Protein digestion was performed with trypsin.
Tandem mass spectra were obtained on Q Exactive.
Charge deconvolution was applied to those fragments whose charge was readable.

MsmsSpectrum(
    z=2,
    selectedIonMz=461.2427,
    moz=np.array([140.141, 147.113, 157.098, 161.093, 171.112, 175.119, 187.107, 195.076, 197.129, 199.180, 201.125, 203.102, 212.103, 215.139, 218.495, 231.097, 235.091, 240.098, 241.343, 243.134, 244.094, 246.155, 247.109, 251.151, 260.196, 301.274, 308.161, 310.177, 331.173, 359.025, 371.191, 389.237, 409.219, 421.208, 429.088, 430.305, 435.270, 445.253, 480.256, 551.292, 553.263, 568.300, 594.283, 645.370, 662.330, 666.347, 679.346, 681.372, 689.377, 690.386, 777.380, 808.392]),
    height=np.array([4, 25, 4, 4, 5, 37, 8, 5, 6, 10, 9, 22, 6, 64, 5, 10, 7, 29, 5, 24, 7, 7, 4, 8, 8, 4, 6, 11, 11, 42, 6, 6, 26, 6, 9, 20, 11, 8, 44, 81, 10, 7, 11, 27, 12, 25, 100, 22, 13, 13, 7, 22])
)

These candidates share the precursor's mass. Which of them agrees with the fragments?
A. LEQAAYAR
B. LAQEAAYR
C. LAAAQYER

A
Matches (b and y ions) = 9 for A, 4 for B and 2 for C.

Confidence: 0.99
Peak labels:
m/z 175.119: y1+
m/z 215.139: a2+
m/z 243.134: b2+
m/z 246.155: y2+
m/z 371.191: b3+
m/z 409.219: y3+
m/z 480.256: y4+
m/z 551.292: y5+
m/z 662.330: y6-NH3+
m/z 679.346: y6+
m/z 808.392: y7+